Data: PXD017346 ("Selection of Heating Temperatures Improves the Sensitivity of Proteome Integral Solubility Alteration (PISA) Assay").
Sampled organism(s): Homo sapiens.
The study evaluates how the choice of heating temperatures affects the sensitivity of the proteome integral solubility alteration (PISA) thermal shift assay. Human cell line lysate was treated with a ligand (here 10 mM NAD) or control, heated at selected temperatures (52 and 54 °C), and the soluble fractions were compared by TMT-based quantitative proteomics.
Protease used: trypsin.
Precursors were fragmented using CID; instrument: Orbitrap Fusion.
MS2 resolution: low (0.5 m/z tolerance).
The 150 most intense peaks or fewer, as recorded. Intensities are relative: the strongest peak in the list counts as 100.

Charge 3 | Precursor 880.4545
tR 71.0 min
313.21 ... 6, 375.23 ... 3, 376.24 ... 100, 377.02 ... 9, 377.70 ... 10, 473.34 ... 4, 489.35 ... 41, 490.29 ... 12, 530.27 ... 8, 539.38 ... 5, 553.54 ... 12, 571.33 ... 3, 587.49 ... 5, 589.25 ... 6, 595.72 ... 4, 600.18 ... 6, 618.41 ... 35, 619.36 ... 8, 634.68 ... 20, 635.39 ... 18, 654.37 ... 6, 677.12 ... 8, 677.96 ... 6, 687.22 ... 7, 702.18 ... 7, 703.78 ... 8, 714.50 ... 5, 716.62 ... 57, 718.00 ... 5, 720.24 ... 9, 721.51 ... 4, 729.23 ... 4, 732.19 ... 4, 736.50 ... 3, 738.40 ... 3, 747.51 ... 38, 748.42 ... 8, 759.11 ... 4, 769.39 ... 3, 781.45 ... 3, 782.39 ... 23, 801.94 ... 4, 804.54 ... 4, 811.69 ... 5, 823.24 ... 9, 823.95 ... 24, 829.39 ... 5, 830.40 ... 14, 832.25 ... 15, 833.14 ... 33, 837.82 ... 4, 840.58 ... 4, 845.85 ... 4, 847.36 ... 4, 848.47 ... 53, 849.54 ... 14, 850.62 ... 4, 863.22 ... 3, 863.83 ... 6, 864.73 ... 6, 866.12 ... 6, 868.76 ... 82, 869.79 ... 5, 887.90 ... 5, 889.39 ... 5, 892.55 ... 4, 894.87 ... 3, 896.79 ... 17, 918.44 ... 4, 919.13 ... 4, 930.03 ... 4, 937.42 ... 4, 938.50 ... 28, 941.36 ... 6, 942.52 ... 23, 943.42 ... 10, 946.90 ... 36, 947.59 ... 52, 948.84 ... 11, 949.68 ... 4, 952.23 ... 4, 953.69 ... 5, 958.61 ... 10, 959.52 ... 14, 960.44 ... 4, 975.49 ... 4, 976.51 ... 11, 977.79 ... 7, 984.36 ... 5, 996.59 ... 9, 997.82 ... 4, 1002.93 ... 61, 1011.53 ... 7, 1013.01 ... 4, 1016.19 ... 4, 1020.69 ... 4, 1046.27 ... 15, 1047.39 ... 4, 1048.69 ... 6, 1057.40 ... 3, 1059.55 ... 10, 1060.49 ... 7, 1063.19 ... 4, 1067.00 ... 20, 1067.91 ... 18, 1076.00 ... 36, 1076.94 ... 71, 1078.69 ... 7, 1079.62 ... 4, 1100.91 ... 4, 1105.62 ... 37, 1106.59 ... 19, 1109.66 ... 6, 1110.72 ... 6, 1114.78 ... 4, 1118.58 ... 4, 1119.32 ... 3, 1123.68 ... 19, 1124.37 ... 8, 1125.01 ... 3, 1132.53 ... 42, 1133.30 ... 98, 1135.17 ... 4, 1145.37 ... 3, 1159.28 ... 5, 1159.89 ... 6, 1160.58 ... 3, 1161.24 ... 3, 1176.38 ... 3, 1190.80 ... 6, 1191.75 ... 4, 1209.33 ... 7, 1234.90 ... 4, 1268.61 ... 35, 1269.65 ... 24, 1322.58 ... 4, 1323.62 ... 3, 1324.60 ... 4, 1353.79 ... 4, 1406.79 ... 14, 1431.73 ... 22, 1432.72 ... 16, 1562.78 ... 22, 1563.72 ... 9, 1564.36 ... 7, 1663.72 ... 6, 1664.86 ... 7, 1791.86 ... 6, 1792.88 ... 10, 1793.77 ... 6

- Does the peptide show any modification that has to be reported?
  Yes, it has a TMT 6/10/11-plex tag on the N-terminus and a TMT 6/10/11-plex tag on K17.

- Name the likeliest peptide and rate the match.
  [TMT6plex]-INAWDLYYYMTQTEELK[TMT6plex]
Estimated probability: 0.99
Close rivals: n/a

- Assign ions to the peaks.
  376.24 y1, 489.35 y2, 490.29 y2+i, 553.54 b7(2+), 618.41 y3, 619.36 y3+i, 634.68 b8(2+), 714.50 b4, 716.62 b9(2+), 747.51 y4, 748.42 y4+i, 829.39 b5, 830.40 y5-H2O, 832.25 b11(2+), 848.47 y5, 896.79 b12(2+) or y12-H2O(2+), 942.52 b6, 943.42 b6+i, 946.90 b13(2+), 958.61 y6-H2O, 959.52 y6-NH3, 960.44 y6-NH3+i, 976.51 y6, 1059.55 y7-H2O, 1060.49 y7-H2O+i, 1067.00 b15-H2O(2+), 1076.00 b15(2+), 1105.62 b7, 1106.59 b7+i, 1123.68 b16-H2O(2+), 1132.53 b16(2+), 1268.61 b8, 1269.65 b8+i, 1431.73 b9, 1432.72 b9+i, 1562.78 b10, 1563.72 b10+i, 1663.72 b11, 1664.86 b11+i, 1791.86 b12, 1792.88 y12-H2O, 1793.77 y12-H2O+i

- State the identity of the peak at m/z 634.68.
  The signal at m/z 634.68 is annotated b8(2+): the first 8 residues (INAWDLYY), charge 2+.

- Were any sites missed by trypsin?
  It has none.